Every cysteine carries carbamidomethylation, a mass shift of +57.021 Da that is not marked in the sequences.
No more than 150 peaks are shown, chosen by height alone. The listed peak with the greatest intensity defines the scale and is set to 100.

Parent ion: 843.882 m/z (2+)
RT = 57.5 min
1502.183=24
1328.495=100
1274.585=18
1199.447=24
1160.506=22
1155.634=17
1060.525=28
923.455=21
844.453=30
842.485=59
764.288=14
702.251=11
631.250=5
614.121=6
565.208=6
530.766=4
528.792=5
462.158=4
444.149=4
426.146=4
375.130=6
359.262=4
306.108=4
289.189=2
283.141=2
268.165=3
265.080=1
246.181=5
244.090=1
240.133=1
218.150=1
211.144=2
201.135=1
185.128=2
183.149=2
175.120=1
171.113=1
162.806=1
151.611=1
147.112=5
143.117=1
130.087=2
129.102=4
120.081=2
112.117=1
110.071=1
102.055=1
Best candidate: [+27.9949]-YNSSFHCFQEIVK - highly likely, 90%
Chemical formula: C76H107N19O23S
Calculated monoisotopic mass: 1685.7508 Da
Protein's organism: Chlamydomonas reinhardtii
Precursor neutral mass: 1685.749 Da
Stretches of unproven order: Y1-N2, S3-F5, C7-Q9
Matched peaks: 102.055 imm E; 110.071 imm H; 120.081 imm F; 129.102 y1-18; 130.087 y1-17; 147.112 y1; 246.181 y2; 306.108 b2; 359.262 y3; 375.130 b3-18; 462.158 b4-18; 530.766 y8^2; 565.208 CFQE internal; 764.288 b6; 923.455 y7; 1060.525 y8; 1199.447 b9; 1328.495 b10

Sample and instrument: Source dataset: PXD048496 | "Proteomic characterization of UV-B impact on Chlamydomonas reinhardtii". Species of origin: Chlamydomonas reinhardtii. Conditions of this sample: material: cells, membrane-enriched pellet; treatment: control (UV-B blocked); time: 16 h; medium: High Salt Medium. The digest was prepared with trypsin. Instrument: Q Exactive HF.